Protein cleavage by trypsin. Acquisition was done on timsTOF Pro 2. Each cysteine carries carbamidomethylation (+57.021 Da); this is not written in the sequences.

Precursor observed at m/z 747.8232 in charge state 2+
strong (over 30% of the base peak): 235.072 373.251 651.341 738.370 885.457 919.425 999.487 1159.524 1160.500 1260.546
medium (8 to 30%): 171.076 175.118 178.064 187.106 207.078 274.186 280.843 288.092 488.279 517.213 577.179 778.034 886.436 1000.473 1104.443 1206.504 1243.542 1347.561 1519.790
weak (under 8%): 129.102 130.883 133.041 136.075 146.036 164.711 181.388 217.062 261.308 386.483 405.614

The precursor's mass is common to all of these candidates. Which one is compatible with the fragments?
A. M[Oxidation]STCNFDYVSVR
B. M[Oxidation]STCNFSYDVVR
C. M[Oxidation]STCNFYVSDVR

B; M[Oxidation]STCNFSYDVVR.

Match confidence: very strong
Annotation: {"y(1)": 175.118, "y(2)": 274.186, "y(3)": 373.251, "y(4)": 488.279, "y(5)": 651.341, "y(6)": 738.370, "y(8)": 999.487, "y(9)": 1159.524, "y(10)": 1260.546, "b(2)": 235.072, "y(10)-NH3": 1243.542, "b(2)-CH4SO": 171.076, "b(2)-H2O": 217.062, "a(2)": 207.078, "immonium C(cam)": 133.041, "immonium Y": 136.075}